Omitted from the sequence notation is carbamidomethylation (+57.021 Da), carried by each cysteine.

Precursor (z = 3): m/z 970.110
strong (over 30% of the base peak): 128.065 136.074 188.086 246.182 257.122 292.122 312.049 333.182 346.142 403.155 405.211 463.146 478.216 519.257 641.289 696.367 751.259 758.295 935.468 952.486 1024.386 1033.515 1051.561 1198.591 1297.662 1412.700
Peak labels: 246.182 y2; 696.367 y6; 952.486 y8; 1051.561 y9; 1198.591 y10; 1297.662 y11; 1412.700 y12; 405.211 b3; 519.257 b4; 1033.515 y9-H2O; 346.142 int(MDV); 136.074 immonium Y
Shortlist: {"YQLNPQGM[+15.9949]DTSNMDVFVQQYADTVK": "60%", "YQLNPQGMDTSNM[+15.9949]DVFVQQYADTVK": "30%"}
Measured neutral mass: 2907.308 Da

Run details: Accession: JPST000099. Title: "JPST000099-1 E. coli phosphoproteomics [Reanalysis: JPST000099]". Sample: Escherichia coli. Peptides were produced with trypsin as the protease. The spectra were recorded on TripleTOF 5600.